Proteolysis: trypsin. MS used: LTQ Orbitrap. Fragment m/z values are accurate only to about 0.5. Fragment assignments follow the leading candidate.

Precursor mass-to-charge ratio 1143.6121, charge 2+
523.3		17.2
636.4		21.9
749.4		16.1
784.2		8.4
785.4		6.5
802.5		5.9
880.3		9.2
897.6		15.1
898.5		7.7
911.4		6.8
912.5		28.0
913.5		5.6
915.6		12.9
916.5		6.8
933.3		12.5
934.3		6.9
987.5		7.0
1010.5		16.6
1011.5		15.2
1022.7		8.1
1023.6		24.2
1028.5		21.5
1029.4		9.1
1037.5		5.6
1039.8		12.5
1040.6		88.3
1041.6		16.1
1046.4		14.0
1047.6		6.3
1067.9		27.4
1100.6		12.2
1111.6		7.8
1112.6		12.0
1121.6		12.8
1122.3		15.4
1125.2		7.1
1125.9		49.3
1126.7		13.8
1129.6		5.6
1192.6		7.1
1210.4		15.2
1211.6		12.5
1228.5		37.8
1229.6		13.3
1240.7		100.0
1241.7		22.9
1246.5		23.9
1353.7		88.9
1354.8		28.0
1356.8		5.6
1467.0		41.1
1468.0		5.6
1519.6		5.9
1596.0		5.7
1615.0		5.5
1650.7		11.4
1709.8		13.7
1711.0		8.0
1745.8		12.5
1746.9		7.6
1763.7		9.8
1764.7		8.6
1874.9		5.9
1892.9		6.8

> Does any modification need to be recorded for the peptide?
Yes. To report: a heavy SILAC label on K20.

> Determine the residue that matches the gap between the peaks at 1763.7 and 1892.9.
The gap comes to 129.2. The residue that fits is glutamate (E), residue mass 129.0.

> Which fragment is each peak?
523.3 -> y4, 636.4 -> y5, 749.4 -> y6, 912.5 -> y7, 913.5 -> y7 isotope, 933.3 -> b9, 934.3 -> b9 isotope, 1023.6 -> y8-NH3, 1028.5 -> b10-H2O, 1040.6 -> y8, 1041.6 -> y8 isotope, 1046.4 -> b10, 1047.6 -> b10 isotope, 1121.6 -> y9-H2O, 1129.6 -> b11-H2O, 1228.5 -> b12-H2O, 1240.7 -> y10, 1241.7 -> y10 isotope, 1246.5 -> b12, 1353.7 -> y11, 1354.8 -> y11 isotope, 1467.0 -> y12, 1468.0 -> y12 isotope, 1519.6 -> b14-H2O, 1596.0 -> y13, 1650.7 -> b15, 1709.8 -> y14, 1711.0 -> y14 isotope, 1745.8 -> b16-H2O, 1763.7 -> b16, 1764.7 -> b16 isotope, 1874.9 -> b17-H2O, 1892.9 -> b17

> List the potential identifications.
TTGSTENEILTVQYLLEQIK[Label:13C(6)]
Confidence in the match: 99%

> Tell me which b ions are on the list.
b9, b10, b12, b15, b16 and b17.

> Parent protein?
Endoplasmic reticulum metallopeptidase 1 (Ermp1, Q3UVK0), residues 120 to 139.

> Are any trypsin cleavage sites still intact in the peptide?
No missed cleavages.

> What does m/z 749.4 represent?
m/z 749.4 is due to y6, that is, the last 6 residues (LLEQIK), charge 1+.